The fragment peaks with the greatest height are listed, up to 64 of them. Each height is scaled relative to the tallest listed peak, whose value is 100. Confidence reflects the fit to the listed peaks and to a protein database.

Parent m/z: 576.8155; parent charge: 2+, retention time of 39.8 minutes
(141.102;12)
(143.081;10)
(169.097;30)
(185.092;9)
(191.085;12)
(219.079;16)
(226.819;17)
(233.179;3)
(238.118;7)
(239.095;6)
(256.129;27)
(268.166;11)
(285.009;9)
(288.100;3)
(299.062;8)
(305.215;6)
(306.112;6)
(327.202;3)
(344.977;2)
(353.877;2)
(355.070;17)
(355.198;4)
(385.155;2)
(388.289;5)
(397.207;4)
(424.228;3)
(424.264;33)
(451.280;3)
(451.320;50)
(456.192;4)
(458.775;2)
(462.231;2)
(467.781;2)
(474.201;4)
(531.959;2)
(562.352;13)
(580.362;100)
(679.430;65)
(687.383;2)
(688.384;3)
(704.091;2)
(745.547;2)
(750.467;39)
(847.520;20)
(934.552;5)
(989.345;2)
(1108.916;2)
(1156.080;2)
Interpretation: SMSPAVEK(tmtpro)
Estimated confidence: 0.99
Theoretical neutral mass: 1151.6181 Da | Precursor mass error: -1.4 ppm | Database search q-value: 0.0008
Peak labels: 141.102 (int(PA-CO)); 169.097 (int(PA)); 185.092 (int(SP)); 191.085 (a2); 219.079 (b2); 238.118 (int(SPA-H2O)); 256.129 (int(SPA)); 268.166 (int(PAV)); 288.100 (b3-H2O); 305.215 (cleaved tag); 306.112 (b3); 355.198 (int(SPAV)); 385.155 (b4-H2O); 397.207 (int(PAVE)); 424.264 (y5^2); 451.320 (y1); 456.192 (b5-H2O); 458.775 (y6-H2O^2); 467.781 (y6^2); 474.201 (b5); 562.352 (y2-H2O); 580.362 (y2); 679.430 (y3); 750.467 (y4); 847.520 (y5); 934.552 (y6)

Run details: Cleaved with trypsin. Tandem mass spectra were obtained on Orbitrap Fusion Lumos.